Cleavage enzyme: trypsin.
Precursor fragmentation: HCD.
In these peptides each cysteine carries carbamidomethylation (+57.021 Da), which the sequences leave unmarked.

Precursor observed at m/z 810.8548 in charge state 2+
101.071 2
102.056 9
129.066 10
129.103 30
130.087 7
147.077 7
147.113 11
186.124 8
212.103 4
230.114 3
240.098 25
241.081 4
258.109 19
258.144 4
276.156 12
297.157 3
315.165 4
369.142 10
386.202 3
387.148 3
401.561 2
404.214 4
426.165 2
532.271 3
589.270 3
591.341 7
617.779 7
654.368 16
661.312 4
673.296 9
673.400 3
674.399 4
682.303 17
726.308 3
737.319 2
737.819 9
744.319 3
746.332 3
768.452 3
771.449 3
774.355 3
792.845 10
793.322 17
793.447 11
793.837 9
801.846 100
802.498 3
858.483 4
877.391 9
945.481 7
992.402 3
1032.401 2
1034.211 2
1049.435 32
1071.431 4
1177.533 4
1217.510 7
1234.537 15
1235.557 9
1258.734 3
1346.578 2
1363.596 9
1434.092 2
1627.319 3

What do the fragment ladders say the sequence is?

The precursor appears at m/z 810.8548 with charge 2+; its neutral mass is 1619.695 Da.

y series, read from the C-terminus, starting from water plus a proton (19.018):
y1 147.113: +128.095 = K
y2 276.156: +129.043 = E
y3 404.214: +128.058 = Q
y4 532.271: +128.057 = Q
y5 661.312: +129.041 = E
y7 877.391: +216.079 = a gap (could be D + T, or E + S, in either order)
y8 992.402: +115.011 = D
y9 1049.435: +57.033 = G
y10 1177.533: +128.098 = K
y11 1234.537: +57.004 = G
y12 1363.596: +129.059 = E
Final y -> MH+: 257.11 = a gap (could be A + W, or E + Q, in either order)

b ions in order from the N-terminus, measured from a proton (1.007):
b2 258.109: +257.102 = a gap (could be A + W, or C(+57.02) + P, or E + Q, in either order)
b3 387.148: +129.039 = E
b(n) 744.319: +357.171 = unidentified residues
b(n) 1217.510: +473.191 = unidentified residues
Subtracting water and the last b ion from MH+: 385.18 = unidentified residues

What the steps support is {257.102}EGKGD{216.079}EQQEK; they leave the rest open.

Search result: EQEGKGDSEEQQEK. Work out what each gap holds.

257.102 = EQ (calculated 257.101)
216.079 = SE (calculated 216.075)
The whole peptide comes to 1619.691 Da, against 1619.695 measured.

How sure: 99%
Marked peaks: 101.071 -> immonium Q | 102.056 -> a_1 | 129.103 -> y_1-H2O | 130.087 -> y_1-NH3 | 147.113 -> y_1 | 186.124 -> internal GK | 230.114 -> a_2 | 240.098 -> b_2-H2O | 241.081 -> b_2-NH3 | 258.109 -> b_2 | 258.144 -> y_2-H2O | 276.156 -> y_2 | 297.157 -> internal EGK-H2O | 315.165 -> internal EGK | 369.142 -> b_3-H2O | 386.202 -> y_3-H2O | 387.148 -> b_3 | 404.214 -> y_3 | 426.165 -> b_4-H2O | 532.271 -> y_4 | 589.270 -> y_10²⁺ | 617.779 -> y_11²⁺ | 661.312 -> y_5 | 673.296 -> y_12-H2O²⁺ | 682.303 -> y_12²⁺ | 726.308 -> b_7-H2O | 737.319 -> y_13-H2O²⁺ | 737.819 -> y_13-NH3²⁺ | 744.319 -> b_7 | 746.332 -> y_13²⁺ | 801.846 -> prec-H2O²⁺ | 877.391 -> y_7 | 992.402 -> y_8 | 1032.401 -> y_9-NH3 | 1049.435 -> y_9 | 1071.431 -> b_10-H2O | 1177.533 -> y_10 | 1217.510 -> b_11 | 1234.537 -> y_11 | 1346.578 -> y_12-NH3 | 1363.596 -> y_12